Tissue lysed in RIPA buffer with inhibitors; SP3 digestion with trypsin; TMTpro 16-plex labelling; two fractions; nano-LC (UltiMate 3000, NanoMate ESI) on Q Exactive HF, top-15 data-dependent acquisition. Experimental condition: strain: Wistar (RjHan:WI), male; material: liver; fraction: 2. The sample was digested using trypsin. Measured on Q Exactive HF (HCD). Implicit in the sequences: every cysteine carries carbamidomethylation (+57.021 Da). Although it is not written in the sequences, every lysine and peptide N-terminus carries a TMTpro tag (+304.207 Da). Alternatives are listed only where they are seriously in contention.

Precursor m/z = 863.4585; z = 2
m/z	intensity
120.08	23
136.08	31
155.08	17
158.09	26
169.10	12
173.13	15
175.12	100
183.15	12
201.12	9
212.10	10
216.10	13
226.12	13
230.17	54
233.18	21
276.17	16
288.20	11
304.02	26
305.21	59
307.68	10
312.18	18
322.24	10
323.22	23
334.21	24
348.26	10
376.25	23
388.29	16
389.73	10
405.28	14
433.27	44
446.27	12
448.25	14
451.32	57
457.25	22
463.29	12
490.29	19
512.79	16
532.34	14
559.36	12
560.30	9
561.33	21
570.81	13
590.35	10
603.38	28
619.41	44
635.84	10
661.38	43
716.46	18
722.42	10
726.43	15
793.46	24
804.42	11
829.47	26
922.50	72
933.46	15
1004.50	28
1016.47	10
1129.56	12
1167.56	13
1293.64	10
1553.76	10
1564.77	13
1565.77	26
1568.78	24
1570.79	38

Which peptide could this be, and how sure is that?
QQQDEAYLASLR
Estimated confidence: firm

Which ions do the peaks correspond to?
136.08 -> immonium Y | 158.09 -> y1-17 | 175.12 -> y1 | 288.20 -> y2 | 305.21 -> intact tag | 405.28 -> a1 | 433.27 -> b1 | 446.27 -> y4 | 559.36 -> y5 | 561.33 -> b2 | 722.42 -> y6 | 793.46 -> y7 | 804.42 -> b4 | 922.50 -> y8 | 933.46 -> b5 | 1004.50 -> b6 | 1167.56 -> b7 | 1293.64 -> y11